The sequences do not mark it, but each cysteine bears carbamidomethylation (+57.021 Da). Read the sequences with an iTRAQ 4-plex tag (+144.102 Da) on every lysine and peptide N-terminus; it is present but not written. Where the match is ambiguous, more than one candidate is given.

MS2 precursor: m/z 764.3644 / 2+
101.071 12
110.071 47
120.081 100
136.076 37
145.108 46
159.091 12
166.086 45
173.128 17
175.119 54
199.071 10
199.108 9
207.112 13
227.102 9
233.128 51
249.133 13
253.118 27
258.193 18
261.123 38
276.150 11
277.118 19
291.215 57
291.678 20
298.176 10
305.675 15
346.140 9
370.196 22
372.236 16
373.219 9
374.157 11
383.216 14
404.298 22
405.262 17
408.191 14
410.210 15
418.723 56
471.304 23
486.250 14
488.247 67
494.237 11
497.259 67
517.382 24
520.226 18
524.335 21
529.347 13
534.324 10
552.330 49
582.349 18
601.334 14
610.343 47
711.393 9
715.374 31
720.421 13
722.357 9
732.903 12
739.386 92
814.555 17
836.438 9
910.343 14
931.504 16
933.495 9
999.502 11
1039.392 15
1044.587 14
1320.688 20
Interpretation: THNLEPYFESF (very high, 99%)
PTMs: only the fixed ones | Formula: C69[13C]3H98N15[15N]O21 | Matched intensity: 44% | Protein: Keratin, type II cytoskeletal 1 (KRT1, P04264) | Position in protein: 224-234 | Species: Homo sapiens | Order taken from the database: T1-H2, F8-E9
Peak annotations: 110.071 [Imm-H] | 120.081 [Imm-F] | 136.076 [Imm-Y] | 145.108 [intact tag] | 166.086 [y1] | 253.118 [y2] | 370.196 [b5++] | 383.216 [b2] | 408.191 [int PYF] | 410.210 [b6-NH3++] | 418.723 [b6++] | 494.237 [int HNLE] | 497.259 [b3] | 582.349 [a4] | 610.343 [b4] | 711.393 [a5] | 722.357 [b5-NH3] | 739.386 [b5] | 836.438 [b6] | 999.502 [b7]

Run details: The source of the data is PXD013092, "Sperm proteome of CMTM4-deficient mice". Source species: Mus musculus. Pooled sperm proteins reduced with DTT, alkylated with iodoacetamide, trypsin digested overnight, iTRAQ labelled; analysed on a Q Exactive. Cleavage enzyme: trypsin. MS used: Q Exactive.